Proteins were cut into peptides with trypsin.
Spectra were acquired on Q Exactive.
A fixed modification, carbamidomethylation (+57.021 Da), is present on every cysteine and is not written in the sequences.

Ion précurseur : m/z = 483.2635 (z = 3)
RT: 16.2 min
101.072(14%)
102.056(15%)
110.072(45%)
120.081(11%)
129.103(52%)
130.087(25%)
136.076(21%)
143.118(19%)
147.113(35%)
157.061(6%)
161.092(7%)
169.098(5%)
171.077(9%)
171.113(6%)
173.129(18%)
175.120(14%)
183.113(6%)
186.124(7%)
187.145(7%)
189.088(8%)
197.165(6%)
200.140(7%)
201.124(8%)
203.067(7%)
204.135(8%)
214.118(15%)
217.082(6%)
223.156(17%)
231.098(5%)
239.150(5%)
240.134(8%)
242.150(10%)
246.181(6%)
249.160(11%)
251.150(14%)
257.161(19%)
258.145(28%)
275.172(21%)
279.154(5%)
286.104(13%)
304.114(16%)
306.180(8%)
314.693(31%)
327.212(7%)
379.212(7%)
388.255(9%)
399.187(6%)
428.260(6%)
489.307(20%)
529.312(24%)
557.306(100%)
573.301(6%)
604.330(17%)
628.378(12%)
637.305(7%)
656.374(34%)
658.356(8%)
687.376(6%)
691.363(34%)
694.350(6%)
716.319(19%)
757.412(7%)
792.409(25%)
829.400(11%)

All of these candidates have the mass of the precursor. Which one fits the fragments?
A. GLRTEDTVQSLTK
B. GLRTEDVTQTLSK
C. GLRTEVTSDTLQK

C, GLRTEVTSDTLQK. Compare the matched b and y ions: 6 for A, 6 for B and 15 for C.

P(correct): 99%
Explained peaks:
mz,ion
147.113,y1 +K
275.172,y2 +Q
388.255,y3 +L
489.307,y4 +T
604.330,y5 +D
691.363,y6 +S
792.409,y7 +T
171.113,b2 +GL
327.212,b3 +R
428.260,b4 +T
557.306,b5 +E
279.154,b5^2
656.374,b6 +V
757.412,b7 +T
379.212,b7^2
129.103,y1-H2O
130.087,y1-NH3
257.161,y2-H2O
258.145,y2-NH3
687.376,y12-NH3^2
143.118,a2
529.312,a5
628.378,a6
161.092,internal-TS-CO
171.077,internal-TS-H2O
173.129,internal-VT-CO
183.113,internal-VT-H2O
189.088,internal-TS
201.124,internal-VT
203.067,internal-SD
217.082,internal-DT
231.098,internal-TE
242.150,internal-LQ
286.104,internal-TSD-H2O
304.114,internal-TSD
101.072,immonium Q
102.056,immonium E